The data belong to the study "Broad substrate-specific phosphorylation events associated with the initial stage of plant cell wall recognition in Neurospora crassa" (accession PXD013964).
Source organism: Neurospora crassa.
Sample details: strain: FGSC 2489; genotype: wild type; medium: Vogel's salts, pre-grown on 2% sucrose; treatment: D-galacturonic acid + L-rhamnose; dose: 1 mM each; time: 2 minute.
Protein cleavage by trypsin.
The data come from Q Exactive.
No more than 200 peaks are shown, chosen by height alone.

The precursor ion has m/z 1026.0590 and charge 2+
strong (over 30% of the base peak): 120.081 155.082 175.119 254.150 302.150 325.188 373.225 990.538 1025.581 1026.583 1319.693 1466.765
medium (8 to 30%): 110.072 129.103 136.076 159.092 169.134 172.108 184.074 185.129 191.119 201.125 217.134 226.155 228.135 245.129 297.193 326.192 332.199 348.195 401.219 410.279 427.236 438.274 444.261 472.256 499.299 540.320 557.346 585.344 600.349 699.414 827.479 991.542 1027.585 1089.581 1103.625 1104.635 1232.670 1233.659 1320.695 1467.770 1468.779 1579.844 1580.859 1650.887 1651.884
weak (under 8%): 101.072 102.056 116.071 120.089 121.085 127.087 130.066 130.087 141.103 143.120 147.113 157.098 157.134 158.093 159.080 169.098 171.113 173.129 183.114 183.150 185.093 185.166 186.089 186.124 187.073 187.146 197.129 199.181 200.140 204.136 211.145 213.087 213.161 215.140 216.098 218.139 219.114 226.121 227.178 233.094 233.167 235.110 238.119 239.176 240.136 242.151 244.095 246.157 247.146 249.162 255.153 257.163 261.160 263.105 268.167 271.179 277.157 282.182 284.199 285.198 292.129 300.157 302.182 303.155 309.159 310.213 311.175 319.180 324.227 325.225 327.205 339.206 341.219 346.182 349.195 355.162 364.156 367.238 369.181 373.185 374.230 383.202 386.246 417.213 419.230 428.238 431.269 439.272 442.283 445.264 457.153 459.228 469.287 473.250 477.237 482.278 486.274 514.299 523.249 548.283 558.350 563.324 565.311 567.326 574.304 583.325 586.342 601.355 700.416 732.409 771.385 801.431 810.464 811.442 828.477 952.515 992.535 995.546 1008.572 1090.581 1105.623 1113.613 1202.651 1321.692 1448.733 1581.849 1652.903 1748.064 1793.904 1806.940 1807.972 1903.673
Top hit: FPGVALFSEIYQVTGPVAR
Confidence in the match: fairly confident, 90%
Also possible: none
Chemical formula: C97H147N23O26 | Monoisotopic mass: 2050.0888 Da | Intensity explained: 65% | Backbone bonds with an ion: 17 of 18 | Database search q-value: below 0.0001 | Source protein: Dienelactone hydrolase (NCU09600, Q7SC83) | Protein positions: 38-56 | Taxon: Neurospora crassa | Measured neutral mass: 2050.103 Da
Peak identities:
- imm. Q, 101.07
- imm. E, 102.06
- imm. F, 120.08
- imm. F isotope, 121.09
- int(PG-CO), 127.09
- int(GV-CO), 129.10
- imm. Y, 136.08
- int(PG), 155.08
- int(GV), 157.10
- int(AL-CO), 157.13
- y1-NH3, 158.09
- int(PV-CO), 169.13
- int(VA), 171.11
- int(VT-CO), 173.13
- y1, 175.12
- int(VT-H2O), 183.11
- int(AL), 185.13
- int(PV), 197.13
- int(QV-CO), 200.14
- int(VT), 201.13
- a2, 217.13
- a2 isotope, 218.14
- int(QV), 228.14
- int(LF-CO), 233.17
- int(FS), 235.11
- b2, 245.13
- y2, 246.16
- int(IY-CO), 249.16
- int(PGV), 254.15
- int(PGV) isotope, 255.15
- int(LF), 261.16
- int(PVA), 268.17
- int(IY), 277.16
- int(VAL), 284.20
- int(YQ), 292.13
- b3, 302.15
- b3 isotope, 303.16
- int(PGVA), 325.19
- int(PGVA) isotope, 326.19
- int(ALF), 332.20
- int(GVAL), 341.22
- int(LFS), 348.20
- int(LFS) isotope, 349.20
- a4, 373.23
- a4 isotope, 374.23
- b4-H2O, 383.20
- b4, 401.22
- int(ALFS), 419.23
- int(VALF), 431.27
- int(PGVAL), 438.27
- y4, 442.28
- a5, 444.26
- a5 isotope, 445.26
- b5, 472.26
- int(LFSE), 477.24
- y5-NH3, 482.28
- y5, 499.30
- a6, 557.35
- a6 isotope, 558.35
- b6-H2O, 567.33
- y6-NH3, 583.33
- b6, 585.34
- b6 isotope, 586.34
- y6, 600.35
- y6 isotope, 601.36
- y7, 699.41
- y7 isotope, 700.42
- b7, 732.41
- b8-H2O, 801.43
- y8, 827.48
- y8 isotope, 828.48
- y18++, 952.52
- y9, 990.54
- y9 isotope, 991.54
- y10, 1103.63
- y10 isotope, 1104.64
- y11, 1232.67
- y12, 1319.69
- y12 isotope, 1320.70
- y12 2nd isotope, 1321.69
- y13-H2O, 1448.73
- y13, 1466.77
- y13 isotope, 1467.77
- y13 2nd isotope, 1468.78
- y14, 1579.84
- y14 isotope, 1580.86
- y14 2nd isotope, 1581.85
- y15, 1650.89
- y15 isotope, 1651.88